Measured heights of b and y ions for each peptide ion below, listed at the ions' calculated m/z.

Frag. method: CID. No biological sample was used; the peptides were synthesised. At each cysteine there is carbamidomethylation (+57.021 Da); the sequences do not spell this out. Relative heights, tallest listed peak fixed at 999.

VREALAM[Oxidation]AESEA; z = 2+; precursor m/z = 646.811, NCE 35
219.10	10	y2+
256.18	20	b2+
306.13	40	y3+
385.22	30	b3+
435.17	20	y4+
456.26	70	b4+
494.25	70	b9++
506.21	60	y5+
537.77	60	b10++
569.34	160	b5+
597.28	20	y11++
602.29	999	b11++
640.38	50	b6+
724.28	80	y7+
787.41	140	b7+
837.37	20	y8+
858.45	60	b8+
908.40	20	y9+
987.49	160	b9+
1037.45	20	y10+
1074.52	70	b10+

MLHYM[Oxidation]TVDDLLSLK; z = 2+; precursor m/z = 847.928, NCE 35
260.20	10	y2+
347.23	60	y3+
382.19	150	b3+
460.31	30	y4+
545.25	90	b4+
561.73	20	b9++
573.40	150	y5+
618.28	20	b10++
657.34	20	y11++
688.42	110	y6+
692.29	80	b5+
718.33	30	b12++
725.87	999	y12++
774.88	20	b13++
782.41	80	y13++
793.34	50	b6+
803.45	120	y7+
892.41	50	b7+
902.52	60	y8+
1003.57	180	y9+
1007.43	70	b8+
1122.46	120	b9+
1150.60	230	y10+
1235.54	80	b10+
1313.67	300	y11+
1348.63	90	b11+
1435.66	30	b12+
1450.72	30	y12+
1548.74	30	b13+

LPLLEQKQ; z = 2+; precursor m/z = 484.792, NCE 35
147.08	80	y1+
211.14	130	b2+
275.17	50	y2+
323.18	20	y5++
324.23	150	b3+
379.72	90	y6++
403.23	150	y3+
411.76	60	b7++
428.25	999	y7++
437.31	100	b4+
532.27	210	y4+
566.35	160	b5+
645.36	240	y5+
694.41	70	b6+
758.44	240	y6+
822.51	330	b7+
855.49	70	y7+

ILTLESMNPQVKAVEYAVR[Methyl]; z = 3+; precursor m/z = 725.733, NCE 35
227.18	40	b2+
261.66	10	y4++
288.20	30	y2+
326.18	20	y5++
328.22	60	b3+
359.24	30	y3+
375.71	20	y6++
411.23	20	y7++
441.31	30	b4+
475.28	90	y8++
522.30	70	y4+
524.81	40	y9++
570.35	60	b5+
637.37	290	y11++
651.35	300	y5+
657.38	60	b6+
677.87	70	b12++
694.39	270	y12++
713.39	340	b13++
750.41	130	y6+
759.91	190	y13++
762.93	110	b14++
788.42	30	b7+
803.42	490	y14++
821.45	100	y7+
827.45	70	b15++
867.95	609	y15++
902.47	60	b8+
908.98	30	b16++
924.49	240	y16++
944.50	70	b17++
949.55	30	y8+
975.01	999	y17++
994.03	40	b18++
1031.55	40	y18++
1127.58	20	b10+
1226.64	40	b11+

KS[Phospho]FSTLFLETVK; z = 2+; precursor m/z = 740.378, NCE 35
246.18	90	y2+
296.10	250	b2+
347.23	440	y3+
425.26	100	y7++
443.17	140	b3+
446.20	110	b7++
475.78	20	y8++
476.27	539	y4+
502.75	160	b8++
519.30	30	y9++
530.20	170	b4+
567.27	120	b9++
589.36	999	y5+
592.83	150	y10++
617.79	859	b10++
631.25	180	b5+
667.33	320	b11++
676.33	619	y11++
744.33	10	b6+
849.51	320	y7+
891.40	230	b7+
950.56	280	y8+
1004.49	190	b8+
1037.59	519	y9+
1133.53	280	b9+
1184.66	869	y10+
1234.58	70	b10+
1333.64	300	b11+
1351.65	509	y11+

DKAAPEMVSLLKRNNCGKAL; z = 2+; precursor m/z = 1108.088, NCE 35
386.20	10	b4+
548.29	10	y5+
612.30	20	b6+
662.33	10	y6+
743.34	20	b7+
776.37	30	y7+
777.43	10	b14++
802.44	20	y14++
842.41	50	b8+
914.46	40	b16++
915.49	390	y16++
929.44	40	b9+
932.47	150	y8+
942.97	40	b17++
951.01	130	y17++
986.53	170	y18++
1007.02	290	b18++
1042.52	500	b10+
1050.57	999	y19++
1060.57	120	y9+
1155.61	60	b11+
1173.65	90	y10+
1283.70	50	b12+
1286.74	40	y11+
1373.77	150	y12+
1439.80	30	b13+
1472.84	70	y13+
1553.85	20	b14+
1603.88	60	y14+
1667.89	20	b15+
1732.92	10	y15+
1829.97	110	y16+

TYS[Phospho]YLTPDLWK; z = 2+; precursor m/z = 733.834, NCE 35
265.12	130	b2+
329.68	20	y5++
333.19	60	y2+
380.21	10	y6++
432.12	50	b3+
436.75	20	y7++
446.28	80	y3+
518.28	30	y8++
561.30	50	y4+
595.18	50	b4+
601.78	40	y9++
658.36	999	y5+
683.31	70	y10++
708.26	150	b5+
759.40	939	y6+
809.31	90	b6+
872.49	290	y7+
1021.39	20	b8+
1035.55	140	y8+
1134.48	30	b9+
1202.55	260	y9+
1320.55	20	b10+

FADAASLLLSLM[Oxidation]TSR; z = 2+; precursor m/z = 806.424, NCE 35
262.15	40	y2+
334.14	30	b3+
363.20	100	y3+
405.18	20	b4+
476.21	50	b5+
510.23	280	y4+
563.25	30	b6+
623.32	340	y5+
676.33	120	b7+
710.35	999	y6+
789.41	310	b8+
823.43	539	y7+
902.50	390	b9+
936.52	420	y8+
989.53	140	b10+
1049.60	110	y9+
1102.61	40	b11+
1136.63	170	y10+
1207.67	50	y11+
1249.65	90	b12+
1350.70	50	b13+
1437.73	30	b14+

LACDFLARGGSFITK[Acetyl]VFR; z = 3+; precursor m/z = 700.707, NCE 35
322.19	120	y2+
345.16	60	b3+
346.71	70	y5++
403.25	50	y6++
421.26	130	y3+
460.19	50	b4+
474.24	50	b8++
476.78	40	y7++
502.75	10	b9++
520.30	20	y8++
531.26	40	b10++
574.78	80	b11++
577.32	20	y10++
591.36	190	y4+
607.25	60	b5+
648.31	190	b12++
655.37	160	y11++
690.89	370	y12++
692.41	609	y5+
720.34	50	b6+
747.43	230	y13++
755.38	100	b14++
791.38	40	b7+
805.49	270	y6+
820.97	260	y14++
840.43	110	b15++
878.48	440	y15++
889.97	260	b16++
947.48	30	b8+
952.56	90	y7+
958.50	999	y16++
963.50	140	b17++
994.01	180	y17++
1004.50	10	b9+
1039.59	40	y8+
1061.52	30	b10+
1096.61	20	y9+
1148.55	50	b11+
1153.64	60	y10+
1295.62	50	b12+
1408.70	30	b13+